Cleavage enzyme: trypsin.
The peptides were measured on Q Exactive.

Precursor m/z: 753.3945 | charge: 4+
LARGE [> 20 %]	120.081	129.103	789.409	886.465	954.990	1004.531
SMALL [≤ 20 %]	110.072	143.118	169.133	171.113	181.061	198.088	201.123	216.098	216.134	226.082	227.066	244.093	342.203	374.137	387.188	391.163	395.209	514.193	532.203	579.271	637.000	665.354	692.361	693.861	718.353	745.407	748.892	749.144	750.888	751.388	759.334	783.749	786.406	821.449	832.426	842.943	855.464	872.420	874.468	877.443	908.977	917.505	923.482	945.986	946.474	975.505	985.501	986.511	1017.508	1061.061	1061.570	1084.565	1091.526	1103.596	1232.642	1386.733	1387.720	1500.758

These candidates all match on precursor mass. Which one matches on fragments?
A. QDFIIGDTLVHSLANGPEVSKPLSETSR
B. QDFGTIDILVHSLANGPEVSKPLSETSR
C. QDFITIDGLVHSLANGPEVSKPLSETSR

The answer is B.

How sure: 0.99
Annotated peaks:
| m/z | ion |
|---|---|
| 579.271 | y5 |
| 692.361 | y6 |
| 789.409 | y7 |
| 395.209 | y7++ |
| 917.505 | y8 |
| 1004.531 | y9 |
| 1103.596 | y10 |
| 1232.642 | y11 |
| 665.354 | y12++ |
| 1386.733 | y13 |
| 693.861 | y13++ |
| 1500.758 | y14 |
| 750.888 | y14++ |
| 786.406 | y15++ |
| 842.943 | y16++ |
| 886.465 | y17++ |
| 954.990 | y18++ |
| 637.000 | y18+++ |
| 1061.061 | y20++ |
| 745.407 | y21+++ |
| 783.749 | y22+++ |
| 821.449 | y23+++ |
| 244.093 | b2 |
| 391.163 | b3 |
| 986.511 | y9-H2O |
| 877.443 | y17-H2O++ |
| 945.986 | y18-H2O++ |
| 946.474 | y18-NH3++ |
| 226.082 | b2-H2O |
| 227.066 | b2-NH3 |
| 374.137 | b3-NH3 |
| 532.203 | b5-NH3 |
| 759.334 | b7-H2O |
| 872.420 | b8-H2O |
| 985.501 | b9-H2O |
| 1084.565 | b10-H2O |
| 832.426 | b16-H2O++ |
| 216.098 | a2 |
| 748.892 | prec-H2O++++ |
| 749.144 | prec-NH3++++ |
| 201.123 | int. SL |
| 216.134 | int. SK |
| 342.203 | int. IDI |
| 387.188 | int. GTID |
| 110.072 | immonium H |
| 120.081 | immonium F |
| 751.388 | y14++ M+1 |
| 1061.570 | y20++ M+1 |